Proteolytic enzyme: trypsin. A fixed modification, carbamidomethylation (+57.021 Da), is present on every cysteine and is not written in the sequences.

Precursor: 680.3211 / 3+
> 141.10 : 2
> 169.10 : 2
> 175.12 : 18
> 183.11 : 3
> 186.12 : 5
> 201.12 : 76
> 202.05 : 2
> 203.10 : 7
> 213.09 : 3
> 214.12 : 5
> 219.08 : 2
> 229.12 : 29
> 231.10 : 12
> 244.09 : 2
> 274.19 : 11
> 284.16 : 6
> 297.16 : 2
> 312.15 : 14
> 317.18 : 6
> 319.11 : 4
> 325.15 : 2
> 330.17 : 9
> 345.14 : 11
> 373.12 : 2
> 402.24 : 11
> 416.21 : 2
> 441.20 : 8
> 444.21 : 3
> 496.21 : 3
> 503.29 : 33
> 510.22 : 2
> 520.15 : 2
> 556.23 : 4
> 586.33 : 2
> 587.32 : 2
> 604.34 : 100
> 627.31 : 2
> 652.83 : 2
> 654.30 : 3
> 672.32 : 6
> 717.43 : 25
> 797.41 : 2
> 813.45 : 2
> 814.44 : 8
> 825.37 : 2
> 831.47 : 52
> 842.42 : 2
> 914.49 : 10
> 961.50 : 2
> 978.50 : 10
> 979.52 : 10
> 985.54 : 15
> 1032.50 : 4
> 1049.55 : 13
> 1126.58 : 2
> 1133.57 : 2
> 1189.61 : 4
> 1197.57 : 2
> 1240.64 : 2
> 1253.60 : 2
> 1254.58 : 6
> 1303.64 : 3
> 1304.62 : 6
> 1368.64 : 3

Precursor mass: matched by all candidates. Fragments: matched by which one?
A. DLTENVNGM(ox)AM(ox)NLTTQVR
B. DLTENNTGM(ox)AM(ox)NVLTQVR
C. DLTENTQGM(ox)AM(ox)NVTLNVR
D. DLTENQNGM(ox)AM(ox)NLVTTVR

A.

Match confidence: firm
Identified fragments:
ion	m/z
y1	175.12
internal NV-CO	186.12
a2	201.12
internal TT	203.10
internal TE-H2O	213.09
internal NV	214.12
internal M(ox)A	219.08
b2	229.12
internal TE	231.10
internal EN	244.09
y2	274.19
b3-H2O	312.15
internal NGM(ox)	319.11
b3	330.17
internal TEN	345.14
y3	402.24
b4-H2O	441.20
internal TENV	444.21
y4	503.29
b5-NH3	556.23
y5-H2O	586.33
y5-NH3	587.32
y5	604.34
y11²⁺	627.31
b6	672.32
y6	717.43
y7-H2O	813.45
y7-NH3	814.44
b8-H2O	825.37
y7	831.47
y8	978.50
y9-NH3	1032.50
y9	1049.55
y11	1253.60
y12-CH4SO	1303.64